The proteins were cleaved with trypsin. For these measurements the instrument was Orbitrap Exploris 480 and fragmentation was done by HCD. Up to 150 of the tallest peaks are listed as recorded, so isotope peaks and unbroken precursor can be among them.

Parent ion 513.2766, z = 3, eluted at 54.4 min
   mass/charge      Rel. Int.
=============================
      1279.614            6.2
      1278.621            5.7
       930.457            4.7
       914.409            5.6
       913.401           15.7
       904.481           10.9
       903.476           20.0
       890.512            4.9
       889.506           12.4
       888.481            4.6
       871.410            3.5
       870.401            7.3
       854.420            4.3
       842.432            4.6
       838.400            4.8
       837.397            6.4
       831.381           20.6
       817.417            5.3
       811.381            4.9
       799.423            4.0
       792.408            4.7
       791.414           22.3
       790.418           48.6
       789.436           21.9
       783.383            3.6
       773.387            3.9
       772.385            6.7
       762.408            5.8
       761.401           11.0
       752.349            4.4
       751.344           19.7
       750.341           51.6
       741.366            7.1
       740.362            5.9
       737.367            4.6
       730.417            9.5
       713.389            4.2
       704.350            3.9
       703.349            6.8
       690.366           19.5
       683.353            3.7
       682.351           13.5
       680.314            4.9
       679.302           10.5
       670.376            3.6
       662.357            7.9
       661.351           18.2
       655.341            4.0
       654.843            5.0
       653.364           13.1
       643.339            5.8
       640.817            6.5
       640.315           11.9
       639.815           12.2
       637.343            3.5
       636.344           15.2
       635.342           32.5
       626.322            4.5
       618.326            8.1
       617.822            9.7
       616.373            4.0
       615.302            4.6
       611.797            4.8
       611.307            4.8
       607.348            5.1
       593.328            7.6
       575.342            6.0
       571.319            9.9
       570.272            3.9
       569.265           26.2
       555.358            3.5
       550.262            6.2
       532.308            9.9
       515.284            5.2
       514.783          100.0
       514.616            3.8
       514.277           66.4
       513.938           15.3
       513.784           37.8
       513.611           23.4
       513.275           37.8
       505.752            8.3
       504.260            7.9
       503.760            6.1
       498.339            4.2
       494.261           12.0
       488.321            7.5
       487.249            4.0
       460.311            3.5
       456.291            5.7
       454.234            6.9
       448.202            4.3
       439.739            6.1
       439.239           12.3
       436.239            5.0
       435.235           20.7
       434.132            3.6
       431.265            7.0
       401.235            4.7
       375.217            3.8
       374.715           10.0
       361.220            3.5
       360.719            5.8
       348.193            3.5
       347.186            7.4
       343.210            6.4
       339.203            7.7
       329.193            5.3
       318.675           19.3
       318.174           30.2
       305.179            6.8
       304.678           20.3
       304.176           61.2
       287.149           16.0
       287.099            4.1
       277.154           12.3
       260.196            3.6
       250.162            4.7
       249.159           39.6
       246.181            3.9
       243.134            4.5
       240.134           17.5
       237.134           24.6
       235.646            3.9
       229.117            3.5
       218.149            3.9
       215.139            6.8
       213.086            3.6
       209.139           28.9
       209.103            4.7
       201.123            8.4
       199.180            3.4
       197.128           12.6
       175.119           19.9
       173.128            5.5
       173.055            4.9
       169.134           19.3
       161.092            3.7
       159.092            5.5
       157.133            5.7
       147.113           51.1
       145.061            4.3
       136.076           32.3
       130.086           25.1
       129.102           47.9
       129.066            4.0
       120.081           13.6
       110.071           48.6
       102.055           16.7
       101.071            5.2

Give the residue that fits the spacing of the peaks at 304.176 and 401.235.
Peak-to-peak difference 97.059; matches proline (P), residue mass 97.053.

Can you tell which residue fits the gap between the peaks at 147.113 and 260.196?
The two peaks differ by 113.083; this matches leucine or isoleucine (L/I), residue mass 113.084.

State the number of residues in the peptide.
It has 14 residues.

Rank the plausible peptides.
FRPPHLEETGGGIK - 99%

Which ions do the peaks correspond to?
102.055 [immonium E], 110.071 [immonium H], 120.081 [immonium F], 129.102 [y1-18], 130.086 [y1-17], 147.113 [y1], 260.196 [y2], 287.149 [b2-17], 304.176 [b2], 305.179 [b2+i], 318.174 [b5^2], 318.675 [b5^2+i], 374.715 [b6^2], 375.217 [b6^2+i], 401.235 [b3], 431.265 [y5], 439.239 [b7^2], 439.739 [b7^2+i], 503.760 [b8^2], 513.275 [prec^3], 513.611 [prec^3+i], 532.308 [y6], 607.348 [a5], 611.307 [b11^2], 617.822 [y12^2], 618.326 [y12^2+i], 635.342 [b5], 636.344 [b5+i], 637.343 [b5+2i], 639.815 [b12^2], 640.315 [b12^2+i], 640.817 [b12^2+2i], 643.339 [y7-18], 661.351 [y7], 662.357 [y7+i], 730.417 [b6-18], 772.385 [y8-18], 773.387 [y8-18+i], 903.476 [y9], 904.481 [y9+i], 1278.621 [b12], 1279.614 [b12+i]
Further peaks fit a co-eluting peptide: REPADIENQTVIR, 3+, precursor 514.27. Ions: 175.119 [y1], 488.321 [y4], 569.265 [b5], 616.373 [y5], 682.351 [b6]